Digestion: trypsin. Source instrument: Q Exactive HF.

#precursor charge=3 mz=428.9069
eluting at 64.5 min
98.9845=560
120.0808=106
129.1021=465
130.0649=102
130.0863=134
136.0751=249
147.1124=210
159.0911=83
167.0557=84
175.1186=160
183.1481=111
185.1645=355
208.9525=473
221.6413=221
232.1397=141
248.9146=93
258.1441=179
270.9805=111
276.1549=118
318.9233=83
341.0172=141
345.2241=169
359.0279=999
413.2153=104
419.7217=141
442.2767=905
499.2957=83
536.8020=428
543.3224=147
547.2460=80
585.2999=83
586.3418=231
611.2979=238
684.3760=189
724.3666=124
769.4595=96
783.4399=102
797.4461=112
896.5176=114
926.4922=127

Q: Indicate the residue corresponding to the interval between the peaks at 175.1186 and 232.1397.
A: Subtraction gives 57.0211, which matches the residue mass of glycine (G) (57.0215).

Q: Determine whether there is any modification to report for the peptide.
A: No, there is none to report.

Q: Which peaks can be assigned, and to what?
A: 175.1186: y1, 232.1397: y2, 345.2241: y3, 442.2767: y4, 221.6413: y4^2, 543.3224: y5, 611.2979: b5-18, 413.2153: b7-18^2, 159.0911: imm W

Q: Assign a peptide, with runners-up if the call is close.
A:
#1 EANKWITPLGR (prob. 99%)